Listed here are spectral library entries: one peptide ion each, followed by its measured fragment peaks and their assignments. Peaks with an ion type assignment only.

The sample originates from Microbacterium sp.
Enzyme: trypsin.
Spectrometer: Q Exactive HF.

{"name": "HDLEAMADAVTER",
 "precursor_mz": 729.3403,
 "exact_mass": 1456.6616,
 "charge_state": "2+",
 "msms": [[110.071, 100, "imm(H)"], [253.093, 93, "b2+"], [1205.587, 46, "y11+"], [175.119, 38, "y1+"], [1092.499, 17, "y10+"], [963.452, 15, "y9+"], [575.314, 14, "y5+"]]}
ID confidence: almost certain

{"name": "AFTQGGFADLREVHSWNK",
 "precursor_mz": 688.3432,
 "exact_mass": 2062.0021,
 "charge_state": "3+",
 "msms": [[191.118, 100, "a2+"], [219.113, 39, "b2+"], [159.092, 33, "imm(W)"], [261.156, 26, "y2+"], [230.113, 21, "internal-TQ"], [534.267, 21, "y4+"], [147.113, 13, "y1+"], [447.236, 11, "y3+"], [808.404, 10, "y14++"], [320.161, 9, "b3+"], [212.103, 8, "internal-TQ-H2O"], [584.818, 8, "y9++"], [671.331, 8, "y5+"], [1168.629, 8, "y9+"], [249.123, 7, "internal-FT"], [244.130, 7, "y2-NH3+"], [302.151, 4, "b3-H2O+"], [186.089, 3, "internal-QG"], [243.144, 3, "y2-H2O+"], [430.212, 3, "b4-H2O+"], [274.122, 2, "internal-SW"], [863.917, 2, "y15-NH3++"], [221.128, 2, "internal-FT-CO"], [225.097, 2, "internal-HS"]]}
ID confidence: almost certain

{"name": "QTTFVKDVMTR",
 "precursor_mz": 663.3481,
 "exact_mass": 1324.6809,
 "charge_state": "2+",
 "msms": [[749.397, 100, "y6+"], [120.081, 80, "imm(F)"], [506.275, 55, "y4+"], [1096.593, 53, "y9+"], [621.303, 49, "y5+"], [848.469, 48, "y7+"], [995.539, 38, "y8+"], [212.103, 34, "b2-H2O+"], [175.120, 31, "y1+"], [230.115, 29, "b2+"], [313.152, 21, "b3-H2O+"], [654.350, 12, "precursor-H2O++"], [202.119, 11, "a2+"], [461.206, 10, "b4-NH3+"], [407.209, 9, "y3+"], [654.836, 9, "precursor-NH3++"], [460.226, 9, "b4-H2O+"], [803.394, 9, "b7-NH3+"], [101.072, 8, "a1+"], [249.124, 7, "internal-TF"], [221.128, 7, "internal-TF-CO"]]}
ID confidence: almost certain